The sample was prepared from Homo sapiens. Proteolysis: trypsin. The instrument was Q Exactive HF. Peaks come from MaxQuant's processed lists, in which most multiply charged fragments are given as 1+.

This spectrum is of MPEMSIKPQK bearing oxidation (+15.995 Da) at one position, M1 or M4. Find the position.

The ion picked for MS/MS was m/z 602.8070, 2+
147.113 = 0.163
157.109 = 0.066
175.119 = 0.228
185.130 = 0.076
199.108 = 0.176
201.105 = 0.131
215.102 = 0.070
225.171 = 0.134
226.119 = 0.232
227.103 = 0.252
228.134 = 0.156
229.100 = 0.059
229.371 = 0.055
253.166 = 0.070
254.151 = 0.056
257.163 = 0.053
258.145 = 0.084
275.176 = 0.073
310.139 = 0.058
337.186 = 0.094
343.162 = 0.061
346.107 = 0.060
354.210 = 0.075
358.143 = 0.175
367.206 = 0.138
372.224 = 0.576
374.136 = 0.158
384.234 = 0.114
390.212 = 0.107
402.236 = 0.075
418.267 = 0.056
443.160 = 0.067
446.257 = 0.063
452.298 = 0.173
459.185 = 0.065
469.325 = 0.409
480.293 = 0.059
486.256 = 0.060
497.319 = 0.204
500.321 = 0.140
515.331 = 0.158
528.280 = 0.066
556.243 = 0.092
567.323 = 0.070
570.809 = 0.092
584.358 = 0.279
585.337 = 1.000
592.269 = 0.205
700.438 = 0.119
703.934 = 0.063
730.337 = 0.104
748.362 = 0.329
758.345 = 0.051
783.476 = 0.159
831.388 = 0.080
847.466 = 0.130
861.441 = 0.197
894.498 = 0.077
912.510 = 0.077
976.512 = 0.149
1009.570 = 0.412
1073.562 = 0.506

The assignment to M4 agrees with b3+ at 358.143, y8+ at 976.512 and y9+ at 1073.562, while the assignment to M1 does not. Assigned site M4: MPEM[Oxidation]SIKPQK.

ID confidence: almost certain
Annotated peaks:
y1+: 147.113
a2+: 201.105
b2+: 229.100
y2-H2O+: 257.163
y2-NH3+: 258.145
y2+: 275.176
b3+: 358.143
y3+: 372.224
PEM[Oxidation] internal: 374.136
y4+: 500.321
y9-H2O++: 528.280
parent-CH4SO++: 570.809
y6+: 700.438
y7-CH4SO+: 783.476
y7+: 847.466
y8-CH4SO+: 912.510
y8+: 976.512
y9-CH4SO+: 1009.570
y9+: 1073.562